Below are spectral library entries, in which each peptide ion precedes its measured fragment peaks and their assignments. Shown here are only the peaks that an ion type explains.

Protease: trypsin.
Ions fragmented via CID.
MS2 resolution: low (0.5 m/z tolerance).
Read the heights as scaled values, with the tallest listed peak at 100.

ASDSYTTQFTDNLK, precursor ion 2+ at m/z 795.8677
489.4	10	y4
524.2	9	b5
590.3	7	y5
607.2	6	b6-H2O
625.1	6	b6
716.7	8	y12++
737.4	19	y6
786.7	100	parent-H2O++
854.4	8	b8
865.4	11	y7
949.5	6	y8-NH3
966.5	16	y8
983.2	8	b9-H2O
1001.3	13	b9
1067.4	26	y9
1217.3	6	b11
1230.4	12	y10
1444.6	7	b13
How sure: very high